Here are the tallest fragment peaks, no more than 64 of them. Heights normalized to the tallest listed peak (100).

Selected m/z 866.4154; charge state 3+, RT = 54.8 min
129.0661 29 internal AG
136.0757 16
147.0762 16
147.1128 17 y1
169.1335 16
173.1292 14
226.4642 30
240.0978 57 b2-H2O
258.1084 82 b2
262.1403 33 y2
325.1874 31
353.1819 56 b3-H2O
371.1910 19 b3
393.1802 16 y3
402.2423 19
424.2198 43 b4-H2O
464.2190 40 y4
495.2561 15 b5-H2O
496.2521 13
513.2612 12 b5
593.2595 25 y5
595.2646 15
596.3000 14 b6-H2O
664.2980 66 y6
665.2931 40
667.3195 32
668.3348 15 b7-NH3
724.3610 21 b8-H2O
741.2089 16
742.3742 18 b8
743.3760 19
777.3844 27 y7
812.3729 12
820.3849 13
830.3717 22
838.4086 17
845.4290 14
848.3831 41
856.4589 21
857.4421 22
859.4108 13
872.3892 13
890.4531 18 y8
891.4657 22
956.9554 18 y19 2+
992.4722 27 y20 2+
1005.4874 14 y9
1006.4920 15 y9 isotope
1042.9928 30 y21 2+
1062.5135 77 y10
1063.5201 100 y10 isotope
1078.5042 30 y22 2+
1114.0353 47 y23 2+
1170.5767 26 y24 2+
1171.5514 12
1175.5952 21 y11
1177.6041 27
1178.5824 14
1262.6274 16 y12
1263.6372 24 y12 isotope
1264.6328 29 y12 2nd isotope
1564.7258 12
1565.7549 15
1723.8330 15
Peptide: EQIAATAGISAGDQSIGDLIAEAMDK with a sodium ion in place of a proton (+21.982 Da) (unlocalised) - 0.90
Observed mass: 2596.224 Da

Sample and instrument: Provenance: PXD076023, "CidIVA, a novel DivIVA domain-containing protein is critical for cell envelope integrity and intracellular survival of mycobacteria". Experimental condition: organism: Mycobacterium smegmatis; material: cell lysate immunoprecipitate; treatment: anti-FLAG pull-down; time: 12 h growth. The protease used was trypsin. Which instrument and fragmentation? orbitrap and HCD.